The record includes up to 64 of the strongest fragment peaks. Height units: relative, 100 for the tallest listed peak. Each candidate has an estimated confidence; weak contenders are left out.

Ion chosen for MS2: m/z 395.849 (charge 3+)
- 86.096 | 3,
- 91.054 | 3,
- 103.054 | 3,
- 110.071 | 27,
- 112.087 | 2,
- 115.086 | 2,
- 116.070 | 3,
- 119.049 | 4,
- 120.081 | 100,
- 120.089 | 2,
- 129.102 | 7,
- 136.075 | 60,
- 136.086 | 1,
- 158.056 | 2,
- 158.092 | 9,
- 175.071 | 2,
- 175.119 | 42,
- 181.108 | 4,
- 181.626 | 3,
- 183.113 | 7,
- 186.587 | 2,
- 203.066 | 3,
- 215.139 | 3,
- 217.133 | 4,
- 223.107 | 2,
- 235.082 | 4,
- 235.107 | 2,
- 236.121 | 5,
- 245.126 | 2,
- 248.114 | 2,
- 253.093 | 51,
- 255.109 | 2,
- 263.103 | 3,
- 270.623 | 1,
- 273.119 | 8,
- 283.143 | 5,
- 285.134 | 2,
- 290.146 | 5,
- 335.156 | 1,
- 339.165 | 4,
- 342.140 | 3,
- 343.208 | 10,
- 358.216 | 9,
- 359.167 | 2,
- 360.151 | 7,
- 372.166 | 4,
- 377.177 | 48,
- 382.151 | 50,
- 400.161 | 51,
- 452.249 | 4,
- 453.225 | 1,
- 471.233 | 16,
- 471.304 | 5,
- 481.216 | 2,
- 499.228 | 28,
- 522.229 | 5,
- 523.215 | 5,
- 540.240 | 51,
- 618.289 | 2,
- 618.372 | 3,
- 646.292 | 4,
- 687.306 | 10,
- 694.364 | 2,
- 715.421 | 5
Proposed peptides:
* HDFVFYSDR | confident, 99%
Mods: none
Elemental formula: C55H72N14O16
Calculated mass: 1184.5251 Da
Explained intensity: 83%
Interpreted peaks: 110.071 [Imm-H], 112.087 [Imm-R-NH3], 120.081 [Imm-F], 136.075 [Imm-Y], 158.092 [y1-NH3], 175.071 [int(SD-CO)], 175.119 [y1], 203.066 [int(SD)], 235.082 [b2-H2O], 235.107 [int(DF-CO)], 253.093 [b2], 263.103 [int(DF)], 270.623 [y4++], 273.119 [y2-NH3], 290.146 [y2], 335.156 [y5-H2O++], 359.167 [y3-H2O], 360.151 [y3-NH3], 372.166 [a3], 377.177 [y3], 382.151 [b3-H2O], 400.161 [b3], 471.233 [a4], 481.216 [b4-H2O], 499.228 [b4], 522.229 [y4-H2O], 523.215 [y4-NH3], 540.240 [y4], 646.292 [b5], 687.306 [y5]

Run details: Source species: Arabidopsis thaliana. Conditions of this sample: genotype: DCS3 overexpression (HA tag); treatment: immunoprecipitation bait DCS3 (HA tag). Digestion: trypsin. The spectra come from Orbitrap Fusion, and fragmentation was by HCD.